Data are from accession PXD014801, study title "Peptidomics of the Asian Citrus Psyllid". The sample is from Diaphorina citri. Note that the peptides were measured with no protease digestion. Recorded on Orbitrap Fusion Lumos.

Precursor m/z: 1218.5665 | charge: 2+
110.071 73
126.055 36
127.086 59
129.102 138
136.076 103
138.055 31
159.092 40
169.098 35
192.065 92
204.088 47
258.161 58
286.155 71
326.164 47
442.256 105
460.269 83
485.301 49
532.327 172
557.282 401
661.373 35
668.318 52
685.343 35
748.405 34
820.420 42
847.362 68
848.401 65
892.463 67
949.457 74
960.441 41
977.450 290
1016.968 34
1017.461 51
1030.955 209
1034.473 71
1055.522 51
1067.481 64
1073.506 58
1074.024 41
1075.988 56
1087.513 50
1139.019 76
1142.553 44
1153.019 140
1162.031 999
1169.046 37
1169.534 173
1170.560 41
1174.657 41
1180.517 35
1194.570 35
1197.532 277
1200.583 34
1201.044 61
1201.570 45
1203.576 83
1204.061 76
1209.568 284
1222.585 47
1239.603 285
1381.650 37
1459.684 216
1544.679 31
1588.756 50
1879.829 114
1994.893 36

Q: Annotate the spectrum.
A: {"557.282": "b4+", "977.450": "b8+", "1239.603": "y11+", "1209.568": "precursor-H2O++", "1197.532": "b10+", "1459.684": "y13+", "1030.955": "b18++", "1169.534": "a10+", "532.327": "y4+", "1153.019": "b20++", "1879.829": "y17+", "442.256": "b3+", "136.076": "immonium Y", "949.457": "a8+", "286.155": "b2+", "1034.473": "b9+", "892.463": "y8+", "848.401": "b7+", "1067.481": "y19-NH3++", "258.161": "a2+", "1075.988": "y19++", "668.318": "b6-NH3+", "1055.522": "y9+", "1017.461": "b9-NH3+", "1087.513": "b19++", "1588.756": "y14+", "1222.585": "y11-NH3+", "1142.553": "y10+", "159.092": "immonium W", "1169.046": "y20++", "1994.893": "y18+", "685.343": "b6+", "1180.517": "b10-NH3+", "661.373": "y5+", "748.405": "y6+", "1544.679": "b13+"}

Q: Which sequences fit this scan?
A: VWRDGAYEGYPSYGSSERLMI
ID confidence: confident, 99%

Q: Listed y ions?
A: y4, y5, y6, y8, y9, y10, y11, y13, y14, y17, y18, y19 and y20.

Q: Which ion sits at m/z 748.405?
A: Peak m/z 748.405 -> y6+: the last 6 residues (SERLMI), charge 1+.